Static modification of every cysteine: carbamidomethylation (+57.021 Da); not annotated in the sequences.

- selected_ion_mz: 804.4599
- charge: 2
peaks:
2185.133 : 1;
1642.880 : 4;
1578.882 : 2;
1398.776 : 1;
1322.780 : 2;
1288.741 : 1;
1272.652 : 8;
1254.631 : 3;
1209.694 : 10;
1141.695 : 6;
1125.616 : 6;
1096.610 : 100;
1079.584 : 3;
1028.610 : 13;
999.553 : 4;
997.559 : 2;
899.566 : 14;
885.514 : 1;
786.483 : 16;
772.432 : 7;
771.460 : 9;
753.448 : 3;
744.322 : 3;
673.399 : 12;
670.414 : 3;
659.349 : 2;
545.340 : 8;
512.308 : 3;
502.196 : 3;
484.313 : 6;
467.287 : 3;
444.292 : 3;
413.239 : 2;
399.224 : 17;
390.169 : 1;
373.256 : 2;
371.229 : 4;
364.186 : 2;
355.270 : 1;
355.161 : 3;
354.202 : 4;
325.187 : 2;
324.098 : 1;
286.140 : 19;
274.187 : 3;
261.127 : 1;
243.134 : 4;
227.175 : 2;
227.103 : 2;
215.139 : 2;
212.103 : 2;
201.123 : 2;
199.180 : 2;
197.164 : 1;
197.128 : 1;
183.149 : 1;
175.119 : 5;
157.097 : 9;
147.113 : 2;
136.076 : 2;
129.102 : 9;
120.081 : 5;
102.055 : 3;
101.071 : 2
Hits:
  GVELLPNILQQEVR	near certain
Modified residues: none
Formula: C71H122N20O22
Explained intensity: 58%
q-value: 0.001
Peak annotations: 101.071 is imm Q, 102.055 is imm E, 129.102 is a2, 157.097 is b2, 175.119 is y1, 199.180 is int. LL-CO, 212.103 is int. PN, 215.139 is int. EL-CO, 227.175 is int. LL, 243.134 is int. EL, 274.187 is y2, 286.140 is b3, 325.187 is int. LPN, 371.229 is a4, 399.224 is b4, 484.313 is a5, 512.308 is b5, 659.349 is y5, 772.432 is y6, 885.514 is y7, 999.553 is y8, 1079.584 is y9-NH3, 1096.610 is y9, 1209.694 is y10, 1322.780 is y11

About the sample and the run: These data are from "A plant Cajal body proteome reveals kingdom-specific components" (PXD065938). Sample organism: Nicotiana benthamiana. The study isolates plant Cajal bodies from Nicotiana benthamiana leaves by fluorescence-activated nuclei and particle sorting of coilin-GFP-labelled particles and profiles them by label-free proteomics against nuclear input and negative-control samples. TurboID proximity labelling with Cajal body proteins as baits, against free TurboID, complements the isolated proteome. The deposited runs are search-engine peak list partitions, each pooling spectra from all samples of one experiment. Sample details: material: leaf nuclear fractions and isolated Cajal bodies; extract: fluorescence-activated sorted nuclei and particles, crosslink reversed; method: label-free, Orbitrap Exploris 480, top20 HCD; pooled peak list. Protein digestion was performed with trypsin. Where isotope peaks gave a fragment's charge, it was converted to its singly charged m/z.